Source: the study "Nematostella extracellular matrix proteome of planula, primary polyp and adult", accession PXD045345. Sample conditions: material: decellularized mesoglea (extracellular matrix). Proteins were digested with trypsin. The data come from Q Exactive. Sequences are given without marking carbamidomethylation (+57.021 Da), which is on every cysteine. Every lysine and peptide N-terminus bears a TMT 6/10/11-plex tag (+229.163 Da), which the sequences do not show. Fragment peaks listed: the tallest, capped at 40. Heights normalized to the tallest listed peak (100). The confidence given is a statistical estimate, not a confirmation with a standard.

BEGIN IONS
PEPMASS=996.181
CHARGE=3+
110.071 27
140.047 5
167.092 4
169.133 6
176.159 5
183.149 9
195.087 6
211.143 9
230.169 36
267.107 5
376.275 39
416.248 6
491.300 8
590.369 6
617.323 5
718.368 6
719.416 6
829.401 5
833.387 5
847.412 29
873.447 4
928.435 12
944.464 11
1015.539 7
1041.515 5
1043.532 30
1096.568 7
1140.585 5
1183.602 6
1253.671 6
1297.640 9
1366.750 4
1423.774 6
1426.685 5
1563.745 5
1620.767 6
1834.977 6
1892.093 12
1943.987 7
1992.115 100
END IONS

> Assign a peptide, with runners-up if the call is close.
WSNTEPVPLLGHENSTFEEVDK (0.99)

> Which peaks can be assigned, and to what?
{"immonium H": 110.071, "internal-GH-CO": 167.092, "internal-PL-CO": 183.149, "internal-GH": 195.087, "internal-PL": 211.143, "whole tag": 230.169, "internal-HE": 267.107, "y1": 376.275, "b1": 416.248, "y2": 491.300, "y3": 590.369, "b3": 617.323, "b4": 718.368, "y4": 719.416, "b5-H2O": 829.401, "b5": 847.412, "b6": 944.464, "a7": 1015.539, "b7": 1043.532, "y7": 1096.568, "b8": 1140.585, "y8": 1183.602, "b9": 1253.671, "y9": 1297.640, "b10": 1366.750, "b11": 1423.774, "y10": 1426.685, "y11": 1563.745, "y12": 1620.767, "y15": 1943.987}